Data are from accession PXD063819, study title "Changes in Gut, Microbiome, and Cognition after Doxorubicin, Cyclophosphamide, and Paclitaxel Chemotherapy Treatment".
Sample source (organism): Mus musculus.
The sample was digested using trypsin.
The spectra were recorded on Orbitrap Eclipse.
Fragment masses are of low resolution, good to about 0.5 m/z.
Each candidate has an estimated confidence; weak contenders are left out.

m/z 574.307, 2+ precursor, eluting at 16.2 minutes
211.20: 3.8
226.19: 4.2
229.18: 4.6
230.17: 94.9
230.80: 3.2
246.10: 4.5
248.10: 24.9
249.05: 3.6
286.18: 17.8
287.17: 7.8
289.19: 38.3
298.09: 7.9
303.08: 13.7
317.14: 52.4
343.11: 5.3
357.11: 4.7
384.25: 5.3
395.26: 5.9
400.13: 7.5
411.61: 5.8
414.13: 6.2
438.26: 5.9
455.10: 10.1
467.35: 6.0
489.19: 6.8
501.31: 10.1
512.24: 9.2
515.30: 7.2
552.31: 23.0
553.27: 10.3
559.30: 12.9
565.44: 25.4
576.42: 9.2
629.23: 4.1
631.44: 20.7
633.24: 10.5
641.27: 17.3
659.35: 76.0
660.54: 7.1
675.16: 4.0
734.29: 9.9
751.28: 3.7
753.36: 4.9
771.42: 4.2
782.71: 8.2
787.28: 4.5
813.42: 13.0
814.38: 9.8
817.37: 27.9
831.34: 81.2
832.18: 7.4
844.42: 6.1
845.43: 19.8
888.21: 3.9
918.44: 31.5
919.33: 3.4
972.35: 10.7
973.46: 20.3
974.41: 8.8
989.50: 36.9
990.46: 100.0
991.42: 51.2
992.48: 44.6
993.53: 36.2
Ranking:
- [+229.1629]-SPTGSWQR [0.99]
Modified residues: a TMT 6/10/11-plex tag on the N-terminus
Chemical formula: C47[13C]4H79N14[15N]O15
Matched intensity: 42%
Backbone bonds with an ion: 6 of 7
Protein: Prostaglandin F2 receptor negative regulator (Ptgfrn, Q9WV91)
Taxon: Mus musculus
Observed mass: 1146.599 Da
Annotated peaks:
286.18	y2-NH3
289.19	a1
303.08	y2
317.14	b1
414.13	b2
489.19	y3
515.30	b3
559.30	y4-NH3
565.44	p-H2O 2+
633.24	y5
641.27	b5-H2O
659.35	b5
660.54	b5 M+1
734.29	y6
813.42	y7-H2O
817.37	a6
831.34	y7
832.18	y7 M+1
845.43	b6
973.46	b7
974.41	b7 M+1